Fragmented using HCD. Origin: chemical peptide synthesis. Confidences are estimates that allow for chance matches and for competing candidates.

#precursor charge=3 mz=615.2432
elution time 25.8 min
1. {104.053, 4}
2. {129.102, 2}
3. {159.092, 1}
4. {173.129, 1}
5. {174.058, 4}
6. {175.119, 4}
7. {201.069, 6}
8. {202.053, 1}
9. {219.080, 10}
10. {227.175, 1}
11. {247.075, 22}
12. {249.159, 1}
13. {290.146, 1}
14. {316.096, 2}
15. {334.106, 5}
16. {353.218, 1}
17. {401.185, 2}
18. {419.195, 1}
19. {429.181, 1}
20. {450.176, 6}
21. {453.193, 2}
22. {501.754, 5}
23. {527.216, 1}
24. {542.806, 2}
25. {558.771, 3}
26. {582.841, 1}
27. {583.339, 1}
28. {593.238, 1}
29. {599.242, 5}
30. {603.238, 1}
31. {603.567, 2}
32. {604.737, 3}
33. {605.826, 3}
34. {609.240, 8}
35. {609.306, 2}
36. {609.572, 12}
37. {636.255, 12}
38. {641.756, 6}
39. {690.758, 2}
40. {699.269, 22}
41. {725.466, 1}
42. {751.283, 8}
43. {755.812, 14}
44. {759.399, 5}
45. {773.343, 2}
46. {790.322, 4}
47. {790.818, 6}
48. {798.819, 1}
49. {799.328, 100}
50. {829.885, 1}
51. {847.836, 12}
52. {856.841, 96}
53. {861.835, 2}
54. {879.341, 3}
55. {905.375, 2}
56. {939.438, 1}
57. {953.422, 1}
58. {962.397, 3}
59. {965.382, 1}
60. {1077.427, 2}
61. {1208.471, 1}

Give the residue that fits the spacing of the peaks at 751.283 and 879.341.
The gap is 128.058, which matches glutamine (Q), residue mass 128.059.

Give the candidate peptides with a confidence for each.
MDSLDRSC[Carbamidomethyl]QDWC[Carbamidomethyl]DR
How sure: 0.99
Other possibilities: none in contention

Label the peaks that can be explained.
104.053 -> imm M; 159.092 -> imm W; 175.119 -> y(1)+; 219.080 -> a(2)+; 247.075 -> b(2)+; 290.146 -> y(2)+; 316.096 -> b(3)-H2O+; 334.106 -> b(3)+; 429.181 -> b(4)-H2O+; 450.176 -> y(3)+; 604.737 -> b(10)++; 609.240 -> precursor-H2O+++; 609.572 -> precursor-NH3+++; 636.255 -> y(4)+; 641.756 -> y(9)++; 690.758 -> y(10)-NH3++; 699.269 -> y(10)++; 751.283 -> y(5)+; 755.812 -> y(11)++; 790.322 -> y(12)-H2O++; 790.818 -> y(12)-NH3++; 799.328 -> y(12)++; 847.836 -> y(13)-H2O++; 856.841 -> y(13)++; 879.341 -> y(6)+; 965.382 -> b(8)+; 1208.471 -> b(10)+